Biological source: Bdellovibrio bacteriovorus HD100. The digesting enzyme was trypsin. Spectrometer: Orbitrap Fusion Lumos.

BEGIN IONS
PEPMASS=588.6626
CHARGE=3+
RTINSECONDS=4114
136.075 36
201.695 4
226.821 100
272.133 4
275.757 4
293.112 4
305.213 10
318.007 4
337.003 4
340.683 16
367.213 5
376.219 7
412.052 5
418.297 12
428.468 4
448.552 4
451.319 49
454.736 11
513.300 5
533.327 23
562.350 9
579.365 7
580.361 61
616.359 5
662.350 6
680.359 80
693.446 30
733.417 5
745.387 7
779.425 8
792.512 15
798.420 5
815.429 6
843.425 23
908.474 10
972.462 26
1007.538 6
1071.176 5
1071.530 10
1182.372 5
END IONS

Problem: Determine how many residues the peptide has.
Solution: 9 residues.

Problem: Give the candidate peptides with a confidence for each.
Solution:
1. (+304.21)-LDM(+15.99)YEVIEK(+304.21), very strong

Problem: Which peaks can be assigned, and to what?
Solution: y1 at 451.319; y2 at 580.361; y3 at 693.446; y4 at 792.512; b1 at 418.297; b2 at 533.327; b3 at 680.359; b4 at 843.425; b5 at 972.462; b6 at 1071.530; y2-H2O at 562.350; b3-CH4SO at 616.359; b3-H2O at 662.350; b4-CH4SO at 779.425; b6-CH4SO at 1007.538; a4 at 815.429; int. YE at 293.112; imm(Y) at 136.075; whole tag at 305.213

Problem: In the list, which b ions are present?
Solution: b1, b2, b3, b4, b5 and b6.

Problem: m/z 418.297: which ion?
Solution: m/z: 418.297 | Ion: b1 | Description: the first residue (L), charge 1+

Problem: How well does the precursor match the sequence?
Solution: Calc. m/z 588.6630, error -0.7 ppm.